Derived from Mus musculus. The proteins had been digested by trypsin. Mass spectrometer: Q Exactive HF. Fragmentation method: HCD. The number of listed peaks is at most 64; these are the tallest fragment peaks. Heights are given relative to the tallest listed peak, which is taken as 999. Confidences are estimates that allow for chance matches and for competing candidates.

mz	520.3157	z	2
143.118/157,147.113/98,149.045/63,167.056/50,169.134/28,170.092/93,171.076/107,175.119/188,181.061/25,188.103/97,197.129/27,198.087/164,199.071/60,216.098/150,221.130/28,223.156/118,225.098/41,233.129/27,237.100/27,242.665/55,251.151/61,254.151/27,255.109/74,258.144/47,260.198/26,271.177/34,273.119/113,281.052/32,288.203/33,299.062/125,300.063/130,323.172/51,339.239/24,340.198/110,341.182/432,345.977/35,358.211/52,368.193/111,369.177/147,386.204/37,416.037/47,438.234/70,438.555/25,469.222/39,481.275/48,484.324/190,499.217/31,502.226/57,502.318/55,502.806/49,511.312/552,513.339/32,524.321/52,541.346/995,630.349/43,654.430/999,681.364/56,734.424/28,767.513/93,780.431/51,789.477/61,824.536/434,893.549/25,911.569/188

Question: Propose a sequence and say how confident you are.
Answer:
1) QSGILGPVIR 0.99

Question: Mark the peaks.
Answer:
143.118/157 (n/a),147.113/98 (n/a),149.045/63 (n/a),167.056/50 (n/a),169.134/28 (int PV-CO),170.092/93 (n/a),171.076/107 (n/a),175.119/188 (y1),181.061/25 (n/a),188.103/97 (a2),197.129/27 (int PV),198.087/164 (b2-H2O),199.071/60 (b2-NH3),216.098/150 (b2),221.130/28 (n/a),223.156/118 (n/a),225.098/41 (n/a),233.129/27 (n/a),237.100/27 (n/a),242.665/55 (n/a),251.151/61 (n/a),254.151/27 (int GPV),255.109/74 (b3-H2O),258.144/47 (int SGI),260.198/26 (n/a),271.177/34 (y5^2),273.119/113 (b3),281.052/32 (n/a),288.203/33 (y2),299.062/125 (n/a),300.063/130 (n/a),323.172/51 (n/a),339.239/24 (n/a),340.198/110 (n/a),341.182/432 (n/a),345.977/35 (n/a),358.211/52 (a4),368.193/111 (b4-H2O),369.177/147 (b4-NH3),386.204/37 (b4),416.037/47 (n/a),438.234/70 (n/a),438.555/25 (n/a),469.222/39 (n/a),481.275/48 (b5-H2O),484.324/190 (y4),499.217/31 (n/a),502.226/57 (n/a),502.318/55 (n/a),502.806/49 (n/a),511.312/552 (prec-H2O^2),513.339/32 (n/a),524.321/52 (y5-NH3),541.346/995 (y5),630.349/43 (n/a),654.430/999 (y6),681.364/56 (n/a),734.424/28 (b8-H2O),767.513/93 (y7),780.431/51 (n/a),789.477/61 (n/a),824.536/434 (y8),893.549/25 (y9-H2O),911.569/188 (y9)

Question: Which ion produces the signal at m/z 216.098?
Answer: The signal at m/z 216.098 corresponds to b2, namely the first 2 residues (QS), charge 1+.

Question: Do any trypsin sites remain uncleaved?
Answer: No missed cleavages.

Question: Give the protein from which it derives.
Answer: Coagulation factor V (F5, O88783), residues 414 to 423.

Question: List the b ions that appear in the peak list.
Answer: b2, b3 and b4.